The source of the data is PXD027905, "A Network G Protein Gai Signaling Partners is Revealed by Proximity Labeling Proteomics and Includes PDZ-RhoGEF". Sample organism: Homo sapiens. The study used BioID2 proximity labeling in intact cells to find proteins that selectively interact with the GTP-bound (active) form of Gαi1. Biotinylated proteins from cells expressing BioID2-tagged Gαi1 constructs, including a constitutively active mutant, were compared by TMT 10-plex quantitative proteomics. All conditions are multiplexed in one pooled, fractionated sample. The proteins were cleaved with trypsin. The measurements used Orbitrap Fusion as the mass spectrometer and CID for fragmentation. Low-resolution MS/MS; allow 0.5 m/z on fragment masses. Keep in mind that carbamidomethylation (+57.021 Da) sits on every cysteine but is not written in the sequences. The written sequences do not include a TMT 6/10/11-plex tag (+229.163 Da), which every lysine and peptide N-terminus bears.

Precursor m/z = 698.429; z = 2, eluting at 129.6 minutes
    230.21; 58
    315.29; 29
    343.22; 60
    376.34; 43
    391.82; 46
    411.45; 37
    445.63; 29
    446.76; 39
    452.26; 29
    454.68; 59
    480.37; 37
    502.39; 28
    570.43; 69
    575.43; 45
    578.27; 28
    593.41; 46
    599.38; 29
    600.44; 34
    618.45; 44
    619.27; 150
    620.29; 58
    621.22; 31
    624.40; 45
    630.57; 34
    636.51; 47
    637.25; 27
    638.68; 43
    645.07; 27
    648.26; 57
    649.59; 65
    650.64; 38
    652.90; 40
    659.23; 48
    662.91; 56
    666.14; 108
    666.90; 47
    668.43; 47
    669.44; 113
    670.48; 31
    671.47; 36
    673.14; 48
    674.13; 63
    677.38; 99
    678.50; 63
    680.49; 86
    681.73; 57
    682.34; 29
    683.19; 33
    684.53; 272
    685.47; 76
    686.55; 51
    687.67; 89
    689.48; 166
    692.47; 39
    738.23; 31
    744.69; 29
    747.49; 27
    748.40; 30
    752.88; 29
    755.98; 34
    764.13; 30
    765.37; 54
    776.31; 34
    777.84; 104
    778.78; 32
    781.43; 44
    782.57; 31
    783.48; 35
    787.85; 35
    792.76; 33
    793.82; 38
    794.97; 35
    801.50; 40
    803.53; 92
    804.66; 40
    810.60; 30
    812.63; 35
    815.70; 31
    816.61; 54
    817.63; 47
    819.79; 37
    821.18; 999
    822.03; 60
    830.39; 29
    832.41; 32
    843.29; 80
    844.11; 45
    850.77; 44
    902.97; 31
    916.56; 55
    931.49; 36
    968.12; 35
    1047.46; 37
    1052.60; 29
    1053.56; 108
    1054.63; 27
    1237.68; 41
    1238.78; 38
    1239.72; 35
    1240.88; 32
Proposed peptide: LHLVESLLSR
Match confidence: highly likely, 90%
Other candidates: none
Mods: only the fixed ones | Elemental formula: C60[13C]4H111N16[15N]O17 | Calculated mass: 1394.8448 Da | Matched intensity: 30% | Protein match: Proteasome adapter and scaffold protein ECM29 (ECPAS, Q5VYK3) | Precursor neutral mass: 1394.843 Da
Ion assignments:
- y7, 803.53
- y8, 916.56
- y9, 1053.56
- b1, 343.22
- b2, 480.37
- b3, 593.41
- b4, 692.47
- b5, 821.18
- a1, 315.29
- a2, 452.26
- precursor-H2O^2, 689.48
- y7 isotope, 804.66
- b5 isotope, 822.03
- y9 isotope, 1054.63